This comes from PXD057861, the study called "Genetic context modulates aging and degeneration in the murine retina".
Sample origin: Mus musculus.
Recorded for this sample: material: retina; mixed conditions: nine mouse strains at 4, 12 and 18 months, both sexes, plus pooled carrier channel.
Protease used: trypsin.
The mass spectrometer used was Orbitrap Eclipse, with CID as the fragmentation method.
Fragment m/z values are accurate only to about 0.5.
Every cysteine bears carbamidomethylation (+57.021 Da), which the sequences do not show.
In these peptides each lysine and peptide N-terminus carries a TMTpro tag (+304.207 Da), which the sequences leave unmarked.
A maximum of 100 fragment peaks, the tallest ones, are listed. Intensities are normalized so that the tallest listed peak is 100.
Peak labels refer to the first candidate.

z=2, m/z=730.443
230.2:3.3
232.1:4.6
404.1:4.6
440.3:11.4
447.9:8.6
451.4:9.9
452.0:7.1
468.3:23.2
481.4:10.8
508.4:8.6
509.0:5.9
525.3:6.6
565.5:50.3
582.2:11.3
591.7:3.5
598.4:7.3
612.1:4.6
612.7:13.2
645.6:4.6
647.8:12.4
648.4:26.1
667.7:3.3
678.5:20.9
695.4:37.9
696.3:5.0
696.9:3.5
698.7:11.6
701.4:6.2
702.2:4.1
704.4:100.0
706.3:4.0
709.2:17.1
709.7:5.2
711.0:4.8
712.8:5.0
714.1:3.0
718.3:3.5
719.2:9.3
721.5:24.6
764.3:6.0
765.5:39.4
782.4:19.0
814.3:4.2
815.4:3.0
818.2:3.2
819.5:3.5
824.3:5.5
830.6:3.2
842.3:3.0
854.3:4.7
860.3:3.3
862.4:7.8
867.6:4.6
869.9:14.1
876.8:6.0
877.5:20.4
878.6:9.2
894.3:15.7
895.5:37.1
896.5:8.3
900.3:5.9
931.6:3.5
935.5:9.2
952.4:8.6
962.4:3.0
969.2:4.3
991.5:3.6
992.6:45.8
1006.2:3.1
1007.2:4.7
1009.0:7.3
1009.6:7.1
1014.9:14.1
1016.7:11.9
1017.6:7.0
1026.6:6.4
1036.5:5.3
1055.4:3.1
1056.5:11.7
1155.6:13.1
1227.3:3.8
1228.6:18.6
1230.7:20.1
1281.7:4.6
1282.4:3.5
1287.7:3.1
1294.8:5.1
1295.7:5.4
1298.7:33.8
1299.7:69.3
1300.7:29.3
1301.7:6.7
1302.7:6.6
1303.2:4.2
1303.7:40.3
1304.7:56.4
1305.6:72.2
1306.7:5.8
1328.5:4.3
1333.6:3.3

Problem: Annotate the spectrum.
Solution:
- y1, 451.4
- y2, 508.4
- y3, 565.5
- y4, 678.5
- y5, 765.5
- y6, 878.6
- y7, 935.5
- y8, 992.6
- b1, 468.3
- b2, 525.3
- b3, 582.2
- b4, 695.4
- b5, 782.4
- b6, 895.5
- b8, 1009.6
- b5-18, 764.3
- b6-18, 877.5
- b8-18, 991.5
- a1, 440.3
- prec-18^2+, 721.5
- b4 13C, 696.3
- b6 13C, 896.5

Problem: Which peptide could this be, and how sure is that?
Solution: YGGISIGGK
Probability: 99%

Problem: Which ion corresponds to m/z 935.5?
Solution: You are looking at y7 at m/z 935.5, which corresponds to the last 7 residues (GISIGGK), charge 1+.

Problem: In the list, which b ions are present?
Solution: b1, b2, b3, b4, b5, b6 and b8.

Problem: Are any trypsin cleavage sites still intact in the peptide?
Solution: There are none.